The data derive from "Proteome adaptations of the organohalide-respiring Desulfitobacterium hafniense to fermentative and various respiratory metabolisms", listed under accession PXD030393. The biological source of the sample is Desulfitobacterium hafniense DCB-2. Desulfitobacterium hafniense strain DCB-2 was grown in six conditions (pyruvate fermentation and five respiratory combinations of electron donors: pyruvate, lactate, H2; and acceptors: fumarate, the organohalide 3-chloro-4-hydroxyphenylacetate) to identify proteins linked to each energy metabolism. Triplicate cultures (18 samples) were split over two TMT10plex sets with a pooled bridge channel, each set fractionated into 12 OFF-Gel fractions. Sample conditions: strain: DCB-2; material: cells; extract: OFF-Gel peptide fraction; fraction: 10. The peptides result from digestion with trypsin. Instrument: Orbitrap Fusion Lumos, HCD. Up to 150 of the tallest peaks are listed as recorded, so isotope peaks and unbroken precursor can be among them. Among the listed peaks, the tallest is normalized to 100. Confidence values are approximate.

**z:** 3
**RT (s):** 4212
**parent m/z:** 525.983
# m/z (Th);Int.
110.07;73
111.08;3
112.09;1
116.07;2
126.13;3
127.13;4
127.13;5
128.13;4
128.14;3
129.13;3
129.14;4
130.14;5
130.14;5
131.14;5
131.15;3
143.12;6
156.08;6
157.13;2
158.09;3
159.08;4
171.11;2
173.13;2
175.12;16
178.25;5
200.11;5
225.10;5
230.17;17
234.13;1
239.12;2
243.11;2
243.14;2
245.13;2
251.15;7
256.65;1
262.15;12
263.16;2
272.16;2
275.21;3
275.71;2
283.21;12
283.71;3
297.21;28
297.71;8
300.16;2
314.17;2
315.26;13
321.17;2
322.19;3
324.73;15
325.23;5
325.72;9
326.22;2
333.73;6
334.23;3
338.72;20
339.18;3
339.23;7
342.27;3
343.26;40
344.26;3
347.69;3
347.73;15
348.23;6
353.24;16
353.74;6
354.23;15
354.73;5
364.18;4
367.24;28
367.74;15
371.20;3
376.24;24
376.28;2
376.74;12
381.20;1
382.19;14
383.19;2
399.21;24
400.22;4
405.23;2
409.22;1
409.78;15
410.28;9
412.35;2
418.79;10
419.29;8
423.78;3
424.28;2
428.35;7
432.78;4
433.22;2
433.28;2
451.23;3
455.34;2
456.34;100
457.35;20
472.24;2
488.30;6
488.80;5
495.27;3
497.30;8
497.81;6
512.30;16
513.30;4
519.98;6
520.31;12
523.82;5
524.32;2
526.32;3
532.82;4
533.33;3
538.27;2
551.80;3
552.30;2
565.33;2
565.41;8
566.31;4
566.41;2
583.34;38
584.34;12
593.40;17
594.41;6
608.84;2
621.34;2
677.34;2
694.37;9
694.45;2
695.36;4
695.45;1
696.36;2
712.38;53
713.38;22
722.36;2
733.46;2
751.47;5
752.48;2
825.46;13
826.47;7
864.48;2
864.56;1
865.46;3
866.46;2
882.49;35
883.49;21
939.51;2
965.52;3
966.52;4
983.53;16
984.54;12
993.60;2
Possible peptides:
#1 (tmt)-ILHTGIEAIHSR	0.99
Formula: C67[13C]4H119N20[15N]O19 | Bond coverage: 11 of 11 | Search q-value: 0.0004 | Protein: cysteine desulfurase (Dhaf_3910, B8FSD7) | Species: Desulfitobacterium hafniense | Observed mass: 1574.927 Da | Stretches of unproven order: none
Assigned peaks:
immonium H: 110.07
immonium H 13C: 111.08
immonium R-NH3: 112.09
reporter ion: 126.13
reporter ion: 127.13
reporter ion: 127.13
reporter ion: 128.13
reporter ion: 128.14
reporter ion: 129.13
reporter ion: 129.14
reporter ion: 130.14
reporter ion: 130.14
reporter ion: 131.14
reporter ion: 131.15
int(GI-CO): 143.12
y1-NH3: 158.09
int(TG): 159.08
int(GI): 171.11
y1: 175.12
y3++: 200.11
int(HS): 225.10
whole tag: 230.17
int(HT): 239.12
int(IE): 243.14
y2-NH3: 245.13
int(LH): 251.15
y4++: 256.65
y2: 262.15
y2 13C: 263.16
int(TGI): 272.16
b3++: 297.21
b3++ 13C: 297.71
int(GIE): 300.16
int(IEA): 314.17
a1: 315.26
int(AIH): 322.19
b4-H2O++: 338.72
b4-H2O++ 13C: 339.23
b1: 343.26
b1 13C: 344.26
y6-H2O++: 347.69
b4++: 347.73
b4++ 13C: 348.23
b5-H2O++: 367.24
b5-H2O++ 13C: 367.74
int(GIEA): 371.20
b5++: 376.24
b5++ 13C: 376.74
y3-H2O: 381.20
y3-NH3: 382.19
y3-NH3 13C: 383.19
y3: 399.21
y3 13C: 400.22
int(LHTG): 409.22
b6-H2O++: 423.78
b6-H2O++ 13C: 424.28
a2: 428.35
b6++: 432.78
b6++ 13C: 433.28
int(EAIH): 451.23
b2: 456.34
b2 13C: 457.35
b7-H2O++: 488.30
b7-H2O++ 13C: 488.80
y4-NH3: 495.27
b7++: 497.30
b7++ 13C: 497.81
y4: 512.30
y4 13C: 513.30
p-H2O+++: 519.98
b8-H2O++: 523.82
b8-H2O++ 13C: 524.32
b8++: 532.82
b8++ 13C: 533.33
y10-H2O++: 551.80
y10-H2O++ 13C: 552.30
y5-H2O: 565.33
a3: 565.41
y5-NH3: 566.31
a3 13C: 566.41
y5: 583.34
y5 13C: 584.34
b3: 593.40
b3 13C: 594.41
y6-H2O: 694.37
b4: 694.45
b4 13C: 695.45
y6: 712.38
y6 13C: 713.38
b5-H2O: 733.46
b5: 751.47
b5 13C: 752.48
y7: 825.46
y7 13C: 826.47
y8-H2O: 864.48
b6: 864.56
y8-NH3: 865.46
y8-NH3 13C: 866.46
y8: 882.49
y8 13C: 883.49
y9-H2O: 965.52
y9-H2O 13C: 966.52
y9: 983.53
y9 13C: 984.54
b7: 993.60